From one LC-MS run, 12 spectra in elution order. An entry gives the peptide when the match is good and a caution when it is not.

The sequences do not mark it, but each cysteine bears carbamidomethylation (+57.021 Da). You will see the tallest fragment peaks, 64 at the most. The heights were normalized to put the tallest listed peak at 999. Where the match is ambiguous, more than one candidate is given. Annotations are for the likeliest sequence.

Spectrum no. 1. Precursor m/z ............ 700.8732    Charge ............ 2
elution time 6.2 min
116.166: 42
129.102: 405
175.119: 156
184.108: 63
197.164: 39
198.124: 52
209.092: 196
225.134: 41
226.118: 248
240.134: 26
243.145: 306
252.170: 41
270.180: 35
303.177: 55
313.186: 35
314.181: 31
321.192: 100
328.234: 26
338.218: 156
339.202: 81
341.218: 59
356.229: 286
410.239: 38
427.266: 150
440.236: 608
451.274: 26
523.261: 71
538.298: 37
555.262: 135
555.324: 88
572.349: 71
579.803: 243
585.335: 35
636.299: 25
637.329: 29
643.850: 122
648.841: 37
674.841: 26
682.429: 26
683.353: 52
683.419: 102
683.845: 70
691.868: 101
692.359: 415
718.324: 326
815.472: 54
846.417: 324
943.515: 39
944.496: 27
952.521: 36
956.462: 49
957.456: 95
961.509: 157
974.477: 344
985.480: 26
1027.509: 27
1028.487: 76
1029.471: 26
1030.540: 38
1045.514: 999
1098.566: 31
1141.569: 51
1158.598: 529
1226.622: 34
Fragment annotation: 175.119: y1; 225.134: b2-H2O; 226.118: b2-NH3; 243.145: b2; 303.177: y2; 313.186: internal LAQ; 328.234: a3; 338.218: b3-H2O; 339.202: b3-NH3; 356.229: b3; 410.239: b4-NH3; 427.266: b4; 440.236: y3; 523.261: y8++; 538.298: b5-NH3; 555.262: y4; 555.324: b5; 579.803: y9++; 643.850: y10++; 683.419: b6; 691.868: precursor-H2O++; 692.359: precursor-NH3++; 718.324: y5; 846.417: y6; 956.462: y7-H2O; 957.456: y7-NH3; 961.509: b8; 974.477: y7; 1027.509: y8-H2O; 1028.487: y8-NH3; 1045.514: y8; 1098.566: b9; 1141.569: y9-NH3; 1158.598: y9; 1226.622: b10
Sequence: NKLAQKYDHQR
Confidence in the match: 99%
Runners-up: none close
Formula: C60H97N21O18; Monoisotopic mass: 1399.7320 Da; Protein match: Calponin-1 (CNN1, P51911); Protein's organism: Homo sapiens; Observed mass: 1399.732 Da

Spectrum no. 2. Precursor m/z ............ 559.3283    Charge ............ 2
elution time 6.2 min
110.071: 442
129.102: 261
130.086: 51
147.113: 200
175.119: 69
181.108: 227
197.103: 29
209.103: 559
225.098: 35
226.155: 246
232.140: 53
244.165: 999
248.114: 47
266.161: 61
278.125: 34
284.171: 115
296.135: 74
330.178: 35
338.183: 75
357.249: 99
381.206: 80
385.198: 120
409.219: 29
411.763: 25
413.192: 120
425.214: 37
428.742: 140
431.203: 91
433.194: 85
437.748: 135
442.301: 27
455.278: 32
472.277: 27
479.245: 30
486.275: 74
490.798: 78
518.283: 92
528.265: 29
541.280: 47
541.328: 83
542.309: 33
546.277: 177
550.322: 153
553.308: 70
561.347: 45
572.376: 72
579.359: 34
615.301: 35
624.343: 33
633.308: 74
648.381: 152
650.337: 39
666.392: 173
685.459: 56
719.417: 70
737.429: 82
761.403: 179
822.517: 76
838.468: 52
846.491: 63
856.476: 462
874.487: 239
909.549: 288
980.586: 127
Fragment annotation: 110.071: imm H; 129.102: y1-H2O; 130.086: y1-NH3; 147.113: y1; 181.108: a2; 197.103: internal SH-CO; 209.103: b2; 225.098: internal SH; 226.155: y2-H2O; 244.165: y2; 278.125: b3-H2O; 296.135: b3; 338.183: internal SHI; 357.249: y3; 381.206: b7++; 409.219: internal ASHI; 411.763: y7++; 425.214: internal SHIS; 428.742: b8-H2O++; 433.194: b4; 437.748: b8++; 442.301: internal ISKL; 455.278: y8++; 486.275: b9++; 490.798: y9++; 518.283: a5; 528.265: b5-H2O; 546.277: b5; 550.322: precursor-H2O++; 572.376: y5; 615.301: b6-H2O; 633.308: b6; 685.459: y6; 761.403: b7; 822.517: y7; 846.491: a8; 856.476: b8-H2O; 874.487: b8; 909.549: y8; 980.586: y9
Sequence: HASHISKLPK
Confidence in the match: 99%
Runners-up: none close
Formula: C50H84N16O13; Monoisotopic mass: 1116.6404 Da; Protein match: Poly [ADP-ribose] polymerase 1 (PARP1, P09874); Protein's organism: Homo sapiens; Observed mass: 1116.642 Da

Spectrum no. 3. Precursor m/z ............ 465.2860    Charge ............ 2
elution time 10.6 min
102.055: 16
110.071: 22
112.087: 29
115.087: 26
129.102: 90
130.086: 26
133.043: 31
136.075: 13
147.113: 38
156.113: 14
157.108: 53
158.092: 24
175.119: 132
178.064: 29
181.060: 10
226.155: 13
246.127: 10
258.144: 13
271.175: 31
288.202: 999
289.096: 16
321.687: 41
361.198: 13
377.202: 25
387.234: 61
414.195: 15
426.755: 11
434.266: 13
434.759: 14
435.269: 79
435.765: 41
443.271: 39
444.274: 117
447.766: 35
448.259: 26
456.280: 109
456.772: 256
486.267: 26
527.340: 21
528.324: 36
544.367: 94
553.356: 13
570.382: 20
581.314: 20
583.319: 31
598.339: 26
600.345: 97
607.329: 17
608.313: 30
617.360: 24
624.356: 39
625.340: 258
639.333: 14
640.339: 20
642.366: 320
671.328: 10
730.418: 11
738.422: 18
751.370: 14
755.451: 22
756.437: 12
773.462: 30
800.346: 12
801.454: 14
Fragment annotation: 112.087: imm R-NH3; 157.108: y1-H2O; 158.092: y1-NH3; 175.119: y1; 271.175: y2-NH3; 288.202: y2; 321.687: b5++; 387.234: y6++; 456.280: precursor-H2O++; 456.772: precursor-NH3++; 486.267: y4-H2O; 527.340: b4; 617.360: y5; 624.356: b5-H2O; 625.340: b5-NH3; 642.366: b5; 738.422: b6-NH3; 755.451: b6; 756.437: y6-NH3; 773.462: y6
Sequence: RRITDLR
Confidence in the match: 99%
Runners-up: none close
Formula: C38H72N16O11; Monoisotopic mass: 928.5566 Da; Protein match: Titin (TTN, Q8WZ42); Protein's organism: Homo sapiens; Observed mass: 928.557 Da

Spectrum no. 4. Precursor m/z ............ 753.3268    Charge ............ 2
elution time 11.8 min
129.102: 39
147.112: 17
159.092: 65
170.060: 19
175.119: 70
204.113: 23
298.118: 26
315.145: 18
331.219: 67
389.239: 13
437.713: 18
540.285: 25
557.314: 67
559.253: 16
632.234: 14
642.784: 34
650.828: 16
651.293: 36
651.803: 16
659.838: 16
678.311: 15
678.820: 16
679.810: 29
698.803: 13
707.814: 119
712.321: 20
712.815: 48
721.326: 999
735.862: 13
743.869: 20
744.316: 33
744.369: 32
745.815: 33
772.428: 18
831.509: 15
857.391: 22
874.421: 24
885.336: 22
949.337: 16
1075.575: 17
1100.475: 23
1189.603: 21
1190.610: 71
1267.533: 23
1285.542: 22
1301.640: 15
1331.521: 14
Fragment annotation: 175.119: y1; 331.219: y2; 437.713: y7++; 540.285: y4-NH3; 557.314: y4; 559.253: y10++; 632.234: b7; 642.784: y12-NH3++; 651.293: y12++; 679.810: y13++; 721.326: precursor-CH4SO++; 744.316: precursor-H2O++; 857.391: y7-NH3; 874.421: y7; 885.336: b10-CH4SO; 949.337: b10; 1100.475: y10-NH3; 1267.533: b13-CH4SO; 1331.521: b13
Sequence: M(ox)GPSGGEGMEPERR
Confidence in the match: 99%
Runners-up: none close
Formula: C58H96N20O23S2; Monoisotopic mass: 1504.6399 Da; Protein match: LIM and SH3 domain protein 1 (LASP1, Q14847); Protein's organism: Homo sapiens; Observed mass: 1504.639 Da

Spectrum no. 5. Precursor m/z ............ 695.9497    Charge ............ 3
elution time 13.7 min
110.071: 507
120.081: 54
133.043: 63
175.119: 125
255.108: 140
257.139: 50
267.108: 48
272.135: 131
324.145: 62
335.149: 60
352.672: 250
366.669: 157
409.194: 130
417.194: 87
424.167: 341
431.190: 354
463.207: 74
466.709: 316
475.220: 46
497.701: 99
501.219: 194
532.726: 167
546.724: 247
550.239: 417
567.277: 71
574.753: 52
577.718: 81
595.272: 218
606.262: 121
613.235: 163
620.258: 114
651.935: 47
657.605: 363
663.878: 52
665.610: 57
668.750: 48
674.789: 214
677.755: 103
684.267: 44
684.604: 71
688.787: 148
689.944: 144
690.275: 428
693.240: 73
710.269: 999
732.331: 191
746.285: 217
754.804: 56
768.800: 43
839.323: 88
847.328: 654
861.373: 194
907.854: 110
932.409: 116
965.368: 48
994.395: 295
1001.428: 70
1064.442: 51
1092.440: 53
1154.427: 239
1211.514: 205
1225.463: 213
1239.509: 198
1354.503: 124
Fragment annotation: 110.071: imm H; 120.081: imm F; 133.043: imm C(cam); 175.119: y1; 255.108: b2-NH3; 267.108: y4-NH3++; 272.135: b2; 324.145: internal HW; 335.149: y2; 366.669: b5++; 409.194: b3; 424.167: y6++; 431.190: b6++; 463.207: y3; 466.709: b7++; 497.701: y7++; 546.724: b8++; 550.239: y4; 567.277: a4; 577.718: y8++; 595.272: b4; 613.235: y9++; 620.258: b9++; 657.605: y14+++; 668.750: y10-H2O++; 677.755: y10++; 688.787: b10++; 689.944: precursor-H2O+++; 690.275: precursor-NH3+++; 693.240: y5-NH3; 710.269: y5; 732.331: b5; 746.285: y11++; 768.800: b11++; 839.323: y12++; 847.328: y6; 861.373: b6; 907.854: y13++; 932.409: b7; 994.395: y7; 1064.442: a8; 1092.440: b8; 1154.427: y8; 1211.514: a9; 1225.463: y9; 1239.509: b9; 1354.503: y10
Sequence: DRHWHEACFHCSQCR
Confidence in the match: 99%
Runners-up: none close
Formula: C85H120N32O25S3; Monoisotopic mass: 2084.8265 Da; Protein match: Four and a half LIM domains protein 2 (FHL2, Q14192); Protein's organism: Homo sapiens; Observed mass: 2084.827 Da

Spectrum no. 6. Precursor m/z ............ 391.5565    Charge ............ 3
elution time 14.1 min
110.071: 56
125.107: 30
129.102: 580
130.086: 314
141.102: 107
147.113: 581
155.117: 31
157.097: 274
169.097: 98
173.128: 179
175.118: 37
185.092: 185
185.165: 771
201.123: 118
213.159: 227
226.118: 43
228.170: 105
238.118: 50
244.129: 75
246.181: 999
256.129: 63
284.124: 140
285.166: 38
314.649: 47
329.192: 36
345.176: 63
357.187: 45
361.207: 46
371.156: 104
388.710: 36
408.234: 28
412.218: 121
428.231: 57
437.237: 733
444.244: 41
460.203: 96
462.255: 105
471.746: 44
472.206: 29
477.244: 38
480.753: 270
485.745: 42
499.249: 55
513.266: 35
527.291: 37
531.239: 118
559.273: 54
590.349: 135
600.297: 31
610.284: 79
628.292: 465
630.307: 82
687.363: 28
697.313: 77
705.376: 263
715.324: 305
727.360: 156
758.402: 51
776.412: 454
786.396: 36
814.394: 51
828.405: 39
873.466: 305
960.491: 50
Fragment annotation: 175.118: y1; 185.165: a2; 213.159: b2; 428.231: y7-H2O++; 437.237: y7++; 471.746: y8-H2O++; 480.753: y8++; 873.466: y7; 960.491: y8
Sequence: VLSLEEDVLR
Confidence in the match: 30%
Runners-up: KGAEVDLVDVK, 15%
More than one sequence is compatible with the scan.
Observed mass: 1171.648 Da

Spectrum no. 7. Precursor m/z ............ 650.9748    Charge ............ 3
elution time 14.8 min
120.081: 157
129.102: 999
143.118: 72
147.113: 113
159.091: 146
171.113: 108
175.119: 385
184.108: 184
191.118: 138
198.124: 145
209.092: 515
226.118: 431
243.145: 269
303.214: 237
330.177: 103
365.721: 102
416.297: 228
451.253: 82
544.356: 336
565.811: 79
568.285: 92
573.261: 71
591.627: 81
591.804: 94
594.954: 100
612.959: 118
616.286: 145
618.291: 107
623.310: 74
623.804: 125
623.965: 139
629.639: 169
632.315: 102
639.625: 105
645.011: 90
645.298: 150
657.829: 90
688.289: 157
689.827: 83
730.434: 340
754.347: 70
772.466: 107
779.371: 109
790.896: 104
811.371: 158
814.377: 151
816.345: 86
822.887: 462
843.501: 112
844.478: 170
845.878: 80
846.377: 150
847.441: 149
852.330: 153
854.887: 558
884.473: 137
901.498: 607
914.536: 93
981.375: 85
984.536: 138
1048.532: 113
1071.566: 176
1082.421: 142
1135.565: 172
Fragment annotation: 159.091: imm W; 175.119: y1; 226.118: b2-NH3; 243.145: b2; 303.214: y2; 330.177: b3; 365.721: y5++; 416.297: y3; 451.253: y7++; 544.356: y4; 568.285: y9++; 573.261: b5; 612.959: y15+++; 623.310: y10-H2O++; 623.804: y10-NH3++; 629.639: precursor-CH4SO+++; 632.315: y10++; 645.298: precursor-NH3+++; 657.829: y11-CH4SO++; 688.289: b6; 689.827: y11++; 730.434: y5; 754.347: y12++; 779.371: y13-CH4SO++; 811.371: y13++; 816.345: b7; 822.887: y14-CH4SO++; 844.478: y6; 845.878: y14-H2O++; 846.377: y14-NH3++; 854.887: y14++; 884.473: y7-NH3; 901.498: y7; 984.536: y8-CH4SO; 1048.532: y8; 1071.566: y9-CH4SO; 1135.565: y9
Sequence: NKSNEDQSM(ox)GNWQIKR
Confidence in the match: 99%
Runners-up: none close
Formula: C79H127N27O29S; Monoisotopic mass: 1949.9014 Da; Protein match: Prelamin-A/C (LMNA, P02545); Protein's organism: Homo sapiens; Observed mass: 1949.903 Da

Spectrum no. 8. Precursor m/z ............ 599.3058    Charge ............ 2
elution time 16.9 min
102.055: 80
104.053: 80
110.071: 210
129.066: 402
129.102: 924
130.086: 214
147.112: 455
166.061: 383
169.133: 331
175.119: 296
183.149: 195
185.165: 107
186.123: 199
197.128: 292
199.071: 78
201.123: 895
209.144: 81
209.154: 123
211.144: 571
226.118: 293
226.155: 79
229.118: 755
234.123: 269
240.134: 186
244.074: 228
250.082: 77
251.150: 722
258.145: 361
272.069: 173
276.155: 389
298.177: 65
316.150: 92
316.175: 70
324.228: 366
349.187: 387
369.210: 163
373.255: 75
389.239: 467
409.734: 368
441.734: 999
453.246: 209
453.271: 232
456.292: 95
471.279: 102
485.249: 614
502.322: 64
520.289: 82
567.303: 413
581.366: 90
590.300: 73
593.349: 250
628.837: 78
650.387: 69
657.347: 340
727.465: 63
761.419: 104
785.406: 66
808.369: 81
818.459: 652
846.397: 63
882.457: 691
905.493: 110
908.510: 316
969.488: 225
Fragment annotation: 104.053: imm M; 110.071: imm H; 175.119: y1; 201.123: a2; 229.118: b2; 298.177: internal LSP; 316.150: b3; 373.255: y3; 409.734: y7-CH4SO++; 441.734: y7++; 453.246: y8-CH4SO++; 456.292: y4-CH4SO; 485.249: y8++; 520.289: y4; 567.303: precursor-CH4SO++; 590.300: precursor-H2O++; 593.349: y5-CH4SO; 657.347: y5; 785.406: y6; 818.459: y7-CH4SO; 882.457: y7; 905.493: y8-CH4SO; 969.488: y8
Sequence: DLSPQHM(ox)VVR
Confidence in the match: 99%
Runners-up: none close
Formula: C50H84N16O16S; Monoisotopic mass: 1196.5972 Da; Protein match: Histidine--tRNA ligase, mitochondrial (HARS2, P49590); Protein's organism: Homo sapiens; Observed mass: 1196.597 Da

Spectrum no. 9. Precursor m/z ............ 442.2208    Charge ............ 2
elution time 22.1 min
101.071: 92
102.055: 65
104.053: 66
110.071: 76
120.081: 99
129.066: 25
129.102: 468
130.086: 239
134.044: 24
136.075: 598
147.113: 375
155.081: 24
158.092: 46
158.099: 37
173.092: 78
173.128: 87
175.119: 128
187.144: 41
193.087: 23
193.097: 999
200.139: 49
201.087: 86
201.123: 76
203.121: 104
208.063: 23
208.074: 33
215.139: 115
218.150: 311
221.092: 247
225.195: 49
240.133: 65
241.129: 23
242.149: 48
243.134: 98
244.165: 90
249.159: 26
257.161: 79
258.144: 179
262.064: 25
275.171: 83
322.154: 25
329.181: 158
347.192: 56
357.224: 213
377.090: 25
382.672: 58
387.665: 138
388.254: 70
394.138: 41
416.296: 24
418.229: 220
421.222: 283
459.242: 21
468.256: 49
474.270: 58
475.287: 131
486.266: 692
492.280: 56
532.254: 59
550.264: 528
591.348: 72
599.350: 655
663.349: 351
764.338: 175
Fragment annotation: 102.055: imm E; 104.053: imm M; 136.075: imm Y; 158.092: y1-NH3; 175.119: y1; 193.097: a2; 221.092: b2; 322.154: y2; 357.224: y3-CH4SO; 421.222: y3; 486.266: y4-CH4SO; 532.254: y4-H2O; 550.264: y4; 599.350: y5-CH4SO; 663.349: y5
Sequence: GYIEVM(ox)R
Confidence in the match: 99%
Runners-up: none close
Formula: C38H62N10O12S; Monoisotopic mass: 882.4269 Da; Protein match: Protein phosphatase 1 regulatory subunit 12C (PPP1R12C, Q9BZL4); Protein's organism: Homo sapiens; Observed mass: 882.427 Da

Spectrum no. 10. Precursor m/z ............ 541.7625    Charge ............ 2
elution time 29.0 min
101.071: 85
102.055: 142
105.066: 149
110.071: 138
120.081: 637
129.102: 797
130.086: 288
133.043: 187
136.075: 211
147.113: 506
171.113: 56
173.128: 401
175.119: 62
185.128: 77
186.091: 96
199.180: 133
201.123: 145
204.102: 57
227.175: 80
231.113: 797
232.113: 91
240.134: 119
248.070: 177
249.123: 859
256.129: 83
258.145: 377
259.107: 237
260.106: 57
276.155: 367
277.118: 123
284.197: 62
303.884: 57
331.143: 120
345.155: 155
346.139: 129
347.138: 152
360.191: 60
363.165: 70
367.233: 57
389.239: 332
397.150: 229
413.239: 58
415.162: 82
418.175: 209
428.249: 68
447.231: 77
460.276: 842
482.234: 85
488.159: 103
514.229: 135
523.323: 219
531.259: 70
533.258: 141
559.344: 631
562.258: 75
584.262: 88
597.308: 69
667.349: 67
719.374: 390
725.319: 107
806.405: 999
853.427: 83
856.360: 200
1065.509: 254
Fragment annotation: 102.055: a1; 120.081: imm F; 129.102: y1-H2O; 130.086: y1-NH3; 133.043: imm C(cam); 147.113: y1; 171.113: internal VA; 185.128: internal AL; 232.113: internal CV-CO; 248.070: internal SC; 249.123: a2; 258.145: y2-H2O; 259.107: b2-H2O; 260.106: internal CV; 276.155: y2; 277.118: b2; 284.197: internal VAL; 331.143: internal CVA; 346.139: b3-H2O; 347.138: internal SCV; 360.191: y6++; 389.239: y3; 413.239: internal VALE; 418.175: internal SCVA; 460.276: y4; 559.344: y5; 719.374: y6; 806.405: y7
Sequence: EFSCVALEK
Confidence in the match: 99%
Runners-up: none close
Formula: C47H75N11O16S; Monoisotopic mass: 1081.5114 Da; Protein match: Indolethylamine N-methyltransferase (INMT, O95050); Protein's organism: Homo sapiens; Observed mass: 1081.510 Da

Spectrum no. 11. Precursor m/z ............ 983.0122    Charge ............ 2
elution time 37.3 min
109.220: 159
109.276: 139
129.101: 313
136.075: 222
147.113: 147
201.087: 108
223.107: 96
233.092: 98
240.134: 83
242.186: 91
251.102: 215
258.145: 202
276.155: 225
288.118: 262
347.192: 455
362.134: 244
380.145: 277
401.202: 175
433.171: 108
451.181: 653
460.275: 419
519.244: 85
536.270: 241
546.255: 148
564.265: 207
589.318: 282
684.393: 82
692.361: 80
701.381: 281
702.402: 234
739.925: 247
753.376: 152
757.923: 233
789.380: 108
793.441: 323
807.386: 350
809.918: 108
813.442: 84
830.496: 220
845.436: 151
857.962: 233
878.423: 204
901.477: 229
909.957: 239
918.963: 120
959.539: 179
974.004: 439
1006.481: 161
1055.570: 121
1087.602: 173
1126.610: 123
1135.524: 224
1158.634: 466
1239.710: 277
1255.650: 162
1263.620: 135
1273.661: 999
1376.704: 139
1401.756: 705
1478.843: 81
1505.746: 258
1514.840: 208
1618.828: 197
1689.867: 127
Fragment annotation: 129.101: y1-H2O; 136.075: imm Y; 147.113: y1; 201.087: internal EA; 223.107: a2; 233.092: b2-H2O; 242.186: internal LK; 251.102: b2; 258.145: y2-H2O; 276.155: y2; 288.118: internal SEA; 347.192: y3; 362.134: b3-H2O; 380.145: b3; 401.202: internal SEAL; 433.171: b4-H2O; 451.181: b4; 460.275: y4; 536.270: a5; 546.255: b5-H2O; 564.265: b5; 589.318: y5; 684.393: y6-H2O; 692.361: b6; 701.381: y12++; 702.402: y6; 753.376: b13++; 757.923: y13++; 789.380: b7-H2O; 793.441: y14++; 807.386: b7; 809.918: b14++; 830.496: y7; 845.436: b15++; 857.962: y15++; 878.423: b8; 901.477: y16++; 909.957: b16++; 959.539: y8; 974.004: precursor-H2O++; 1006.481: b9; 1087.602: y9; 1135.524: b10; 1158.634: y10; 1255.650: y11-H2O; 1263.620: b11; 1273.661: y11; 1376.704: b12; 1401.756: y12; 1505.746: b13; 1514.840: y13; 1618.828: b14; 1689.867: b15
Sequence: YSEALKDAQEKLELAEK
Confidence in the match: 99%
Runners-up: none close
Formula: C86H141N21O31; Monoisotopic mass: 1964.0102 Da; Observed mass: 1964.010 Da

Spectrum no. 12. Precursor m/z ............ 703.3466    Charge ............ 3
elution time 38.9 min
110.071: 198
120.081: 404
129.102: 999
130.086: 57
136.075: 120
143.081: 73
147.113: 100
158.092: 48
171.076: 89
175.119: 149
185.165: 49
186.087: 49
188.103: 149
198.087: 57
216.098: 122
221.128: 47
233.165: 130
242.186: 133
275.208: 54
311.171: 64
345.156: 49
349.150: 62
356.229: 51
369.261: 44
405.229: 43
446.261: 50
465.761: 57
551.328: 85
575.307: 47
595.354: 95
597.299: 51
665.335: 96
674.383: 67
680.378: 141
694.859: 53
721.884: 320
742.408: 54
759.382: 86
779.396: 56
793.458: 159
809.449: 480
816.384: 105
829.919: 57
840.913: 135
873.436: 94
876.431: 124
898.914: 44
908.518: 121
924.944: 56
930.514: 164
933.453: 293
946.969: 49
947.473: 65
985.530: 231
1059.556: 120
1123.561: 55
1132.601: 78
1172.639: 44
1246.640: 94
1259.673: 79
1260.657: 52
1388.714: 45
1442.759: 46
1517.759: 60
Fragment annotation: 120.081: imm F; 129.102: y1-H2O; 130.086: y1-NH3; 147.113: y1; 188.103: a2; 198.087: b2-H2O; 216.098: b2; 311.171: internal PVN; 345.156: b3-H2O; 446.261: y4; 575.307: y5; 597.299: internal PNKAEG; 665.335: y18+++; 721.884: y13++; 779.396: y14++; 829.919: y15++; 873.436: y16++; 946.969: y17++; 947.473: y17++ 13C; 985.530: y9; 1132.601: y10; 1246.640: y11; 1442.759: y13
Sequence: NTFSTDPVNFPNKAEGLEK
Confidence in the match: 99%
Runners-up: none close
Formula: C93H142N24O32; Monoisotopic mass: 2107.0222 Da; Protein match: Protein phosphatase 1 regulatory subunit 3A (PPP1R3A, Q16821); Protein's organism: Homo sapiens; Observed mass: 2107.018 Da
Probable second peptide in the scan: LKNAYEESLEHLETFKR [z=3] - 175.119: y1; 242.186: b2; 356.229: b3; 551.328: y4; 793.458: y6; 930.514: y7; 1059.556: y8; 1172.639: y9; 1259.673: y10; 1388.714: y11; 1517.759: y12

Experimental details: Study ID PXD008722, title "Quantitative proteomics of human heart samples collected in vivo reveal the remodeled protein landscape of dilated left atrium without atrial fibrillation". Source organism: Homo sapiens. Tissue homogenized, TCA precipitated, reduced/alkylated, Lys-C/trypsin in-solution digest, C18 SepPak desalting, high-pH reversed-phase prefractionation into 12 fractions; nano-LC C18 1 h gradient, Q Exactive HF, positive ESI, data-dependent Top12 HCD. The sample: material: right atrium biopsy; clinical group: mitral valve regurgitation; fraction: 9. Digestion of the proteins employed trypsin. Fragmented by HCD.